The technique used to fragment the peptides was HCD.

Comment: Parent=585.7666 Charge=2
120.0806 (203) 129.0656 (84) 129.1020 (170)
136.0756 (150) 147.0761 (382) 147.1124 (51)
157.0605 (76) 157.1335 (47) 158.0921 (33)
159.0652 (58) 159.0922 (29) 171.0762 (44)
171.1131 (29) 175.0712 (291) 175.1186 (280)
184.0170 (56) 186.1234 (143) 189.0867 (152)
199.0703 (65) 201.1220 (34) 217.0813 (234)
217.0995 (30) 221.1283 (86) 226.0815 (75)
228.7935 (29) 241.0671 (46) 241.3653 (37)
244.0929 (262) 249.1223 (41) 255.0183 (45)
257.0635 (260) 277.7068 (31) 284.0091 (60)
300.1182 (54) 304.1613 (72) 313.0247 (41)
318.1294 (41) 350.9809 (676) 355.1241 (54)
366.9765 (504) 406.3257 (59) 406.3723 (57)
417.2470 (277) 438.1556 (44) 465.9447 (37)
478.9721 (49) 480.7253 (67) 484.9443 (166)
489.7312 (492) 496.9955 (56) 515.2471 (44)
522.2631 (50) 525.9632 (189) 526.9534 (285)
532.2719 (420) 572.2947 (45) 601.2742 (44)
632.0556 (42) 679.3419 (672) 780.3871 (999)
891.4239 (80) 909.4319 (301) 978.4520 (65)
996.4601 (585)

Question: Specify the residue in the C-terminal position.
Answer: Arginine, symbol R.

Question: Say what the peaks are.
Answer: 120.0806 Imm-F; 147.0761 a2; 157.0605 b2-H2O; 158.0921 y1-NH3; 175.0712 b2; 175.1186 y1; 189.0867 int(SE-CO); 199.0703 int(SE-H2O); 217.0813 int(SE); 221.1283 int(TF-CO); 244.0929 b3-H2O; 249.1223 int(TF); 300.1182 int(SET-H2O); 304.1613 y2; 318.1294 int(SET); 417.2470 y3; 489.7312 y8-H2O++; 515.2471 y4-NH3; 532.2719 y4; 679.3419 y5; 780.3871 y6; 891.4239 y7-H2O; 909.4319 y7; 978.4520 y8-H2O; 996.4601 y8

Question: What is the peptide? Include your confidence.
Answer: SSSETFDLER, 99%

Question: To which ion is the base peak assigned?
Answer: For m/z 780.3871, the assignment is y6: the last 6 residues (TFDLER), charge 1+.

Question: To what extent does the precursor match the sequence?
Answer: Expected m/z 585.7673; deviation -1.2 ppm.

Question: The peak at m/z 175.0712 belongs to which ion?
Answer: The annotation at m/z 175.0712 is b2, which stands for the first 2 residues (SS), charge 1+.